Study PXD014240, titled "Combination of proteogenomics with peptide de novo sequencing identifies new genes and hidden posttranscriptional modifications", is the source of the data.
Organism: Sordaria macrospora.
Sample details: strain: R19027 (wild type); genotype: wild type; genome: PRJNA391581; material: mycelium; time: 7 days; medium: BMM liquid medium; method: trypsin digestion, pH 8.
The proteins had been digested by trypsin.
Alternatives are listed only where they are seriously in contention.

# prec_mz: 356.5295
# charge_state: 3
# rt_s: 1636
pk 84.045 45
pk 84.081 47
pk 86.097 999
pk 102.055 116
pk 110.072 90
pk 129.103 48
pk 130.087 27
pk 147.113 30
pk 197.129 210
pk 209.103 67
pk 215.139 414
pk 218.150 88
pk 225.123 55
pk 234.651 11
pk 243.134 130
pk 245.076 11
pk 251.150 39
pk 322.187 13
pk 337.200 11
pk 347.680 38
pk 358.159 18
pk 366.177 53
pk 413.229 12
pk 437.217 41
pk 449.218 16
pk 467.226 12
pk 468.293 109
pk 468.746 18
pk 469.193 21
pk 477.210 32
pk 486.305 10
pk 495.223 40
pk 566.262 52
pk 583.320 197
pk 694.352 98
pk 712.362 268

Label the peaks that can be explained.
imm E-H2O 84.05 | imm K-NH3 84.08 | imm L/I 86.10 | imm E 102.06 | imm H 110.07 | y1-H2O+ 129.10 | y1-NH3+ 130.09 | y1+ 147.11 | int HA 209.10 | a2+ 215.14 | y2+ 218.15 | b2-H2O+ 225.12 | y4++ 234.65 | b2+ 243.13 | int ED 245.08 | int LH 251.15 | int LHA 322.19 | y3-H2O+ 337.20 | y6-H2O++ 347.68 | int LED 358.16 | int DLH 366.18 | y7++ 413.23 | int DLHA 437.22 | y4+ 468.29 | y8-H2O++ 468.75 | int EDLH 495.22 | y5+ 583.32 | y6-H2O+ 694.35 | y6+ 712.36

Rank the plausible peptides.
IELEDLHAK
Reliability: secure, 99%

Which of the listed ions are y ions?
y1, y2, y4, y5, y6 and y7.

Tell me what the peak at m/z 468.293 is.
For m/z 468.293, the assignment is y4+: the last 4 residues (LHAK), charge 1+.

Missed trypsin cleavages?
Count: 0.

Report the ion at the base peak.
m/z 86.097 represents imm L/I, namely the immonium ion of leucine or isoleucine.